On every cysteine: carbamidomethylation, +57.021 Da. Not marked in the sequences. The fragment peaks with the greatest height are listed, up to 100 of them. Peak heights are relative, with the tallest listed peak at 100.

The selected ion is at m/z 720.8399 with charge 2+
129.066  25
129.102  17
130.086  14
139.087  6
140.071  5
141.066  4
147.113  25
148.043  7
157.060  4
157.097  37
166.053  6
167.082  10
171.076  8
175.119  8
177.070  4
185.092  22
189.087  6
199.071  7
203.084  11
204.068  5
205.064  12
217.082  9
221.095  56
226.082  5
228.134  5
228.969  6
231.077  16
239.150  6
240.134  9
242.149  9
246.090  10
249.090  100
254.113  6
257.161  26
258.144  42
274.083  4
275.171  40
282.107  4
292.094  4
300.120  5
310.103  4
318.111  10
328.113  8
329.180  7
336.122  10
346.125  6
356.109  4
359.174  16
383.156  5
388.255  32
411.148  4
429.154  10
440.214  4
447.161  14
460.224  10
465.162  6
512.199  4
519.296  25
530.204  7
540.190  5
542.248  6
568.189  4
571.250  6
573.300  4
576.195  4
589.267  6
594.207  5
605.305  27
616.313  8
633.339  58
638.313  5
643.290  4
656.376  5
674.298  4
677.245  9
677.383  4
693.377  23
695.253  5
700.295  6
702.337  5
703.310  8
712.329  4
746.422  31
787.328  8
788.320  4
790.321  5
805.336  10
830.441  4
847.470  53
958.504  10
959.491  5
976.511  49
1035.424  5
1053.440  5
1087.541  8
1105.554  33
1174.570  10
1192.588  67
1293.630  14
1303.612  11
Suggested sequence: no peptide assigned
Neutral mass: 1439.665 Da

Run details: Recorded for this sample: organism: Metallosphaera javensis; material: whole cells; treatment: none (host monoculture). Proteins were digested with trypsin. Run on Orbitrap Exploris 480, fragmented with HCD.